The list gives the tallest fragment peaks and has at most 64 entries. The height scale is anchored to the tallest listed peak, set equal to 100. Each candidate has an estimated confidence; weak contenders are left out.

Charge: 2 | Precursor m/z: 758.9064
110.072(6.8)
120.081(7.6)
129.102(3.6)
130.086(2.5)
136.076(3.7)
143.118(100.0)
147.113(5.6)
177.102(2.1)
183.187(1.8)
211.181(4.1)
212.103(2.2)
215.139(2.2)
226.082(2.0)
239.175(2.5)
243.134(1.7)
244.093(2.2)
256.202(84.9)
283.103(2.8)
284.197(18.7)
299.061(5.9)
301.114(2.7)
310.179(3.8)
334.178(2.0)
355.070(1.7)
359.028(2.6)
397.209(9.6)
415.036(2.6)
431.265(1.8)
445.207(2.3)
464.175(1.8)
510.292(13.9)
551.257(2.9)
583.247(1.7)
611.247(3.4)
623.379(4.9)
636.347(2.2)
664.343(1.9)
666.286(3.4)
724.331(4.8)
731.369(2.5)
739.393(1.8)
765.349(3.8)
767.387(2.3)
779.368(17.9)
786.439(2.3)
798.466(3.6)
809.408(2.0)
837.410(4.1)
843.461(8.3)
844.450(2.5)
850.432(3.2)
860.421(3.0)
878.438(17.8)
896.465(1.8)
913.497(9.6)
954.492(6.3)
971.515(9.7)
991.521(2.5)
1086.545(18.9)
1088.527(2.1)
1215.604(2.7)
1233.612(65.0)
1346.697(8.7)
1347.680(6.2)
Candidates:
  [Carbamidomethyl]-ILFDQGYILSYK [80%]
  anything else [20%]
Assignments:
m/z 147.113: y1
m/z 310.179: y2
m/z 397.209: y3
m/z 510.292: y4
m/z 623.379: y5
m/z 786.439: y6
m/z 843.461: y7
m/z 971.515: y8
m/z 1086.545: y9
m/z 1233.612: y10
m/z 1346.697: y11
m/z 284.197: b2
m/z 431.265: b3
m/z 731.369: b6
m/z 129.102: y1-H2O
m/z 130.086: y1-NH3
m/z 954.492: y8-NH3
m/z 1215.604: y10-H2O
m/z 143.118: a1
m/z 256.202: a2
m/z 244.093: internal DQ
m/z 301.114: internal DQG
m/z 334.178: internal GYI
m/z 464.175: internal DQGY
m/z 120.081: F immonium
m/z 136.076: Y immonium

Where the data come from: Sample origin: Flavobacterium johnsoniae. Sample conditions: strain: CJ1827 (streptomycin-resistant derivative of ATCC 17061); material: cell lysate; medium: Casitone Yeast Extract (CYE); extract: anti-GFP co-immunoprecipitation after DSSO cross-linking. The sample was digested using trypsin. Instrument: Q Exactive Plus. Peaks come from MaxQuant's processed lists, in which most multiply charged fragments are given as 1+.